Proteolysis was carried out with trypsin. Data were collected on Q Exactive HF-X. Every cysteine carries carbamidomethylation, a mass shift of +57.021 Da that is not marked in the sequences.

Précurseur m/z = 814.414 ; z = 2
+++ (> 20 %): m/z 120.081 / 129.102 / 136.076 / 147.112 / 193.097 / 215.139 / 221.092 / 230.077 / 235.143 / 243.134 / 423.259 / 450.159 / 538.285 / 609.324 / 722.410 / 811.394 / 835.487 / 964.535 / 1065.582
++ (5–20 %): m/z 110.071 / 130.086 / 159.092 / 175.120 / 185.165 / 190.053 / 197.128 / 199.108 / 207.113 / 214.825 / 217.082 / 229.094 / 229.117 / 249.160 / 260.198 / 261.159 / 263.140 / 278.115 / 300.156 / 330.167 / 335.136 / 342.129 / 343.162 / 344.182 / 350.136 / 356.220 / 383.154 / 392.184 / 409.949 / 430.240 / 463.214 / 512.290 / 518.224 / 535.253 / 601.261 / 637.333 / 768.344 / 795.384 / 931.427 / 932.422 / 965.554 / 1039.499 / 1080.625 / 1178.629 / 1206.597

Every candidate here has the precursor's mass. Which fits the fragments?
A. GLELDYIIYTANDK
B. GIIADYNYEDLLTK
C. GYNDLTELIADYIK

Answer: C
Match counts for b and y ions: 2 for A, 1 for B and 12 for C.

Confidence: confident
Ion assignments: 129.102 y1-H2O, 130.086 y1-NH3, 136.076 Imm-Y, 147.112 y1, 193.097 a2, 197.128 int(LT-H2O), 215.139 int(LT), 221.092 b2, 229.117 int(DL), 230.077 int(ND), 243.134 int(EL), 260.198 y2, 278.115 int(YN), 300.156 int(IAD), 330.167 int(DLT), 335.136 b3, 343.162 int(NDL), 344.182 int(LTE), 350.136 int(ADY), 356.220 int(ELI), 392.184 int(DYI), 423.259 y3, 450.159 b4, 538.285 y4, 609.324 y5, 722.410 y6, 835.487 y7, 964.535 y8, 1065.582 y9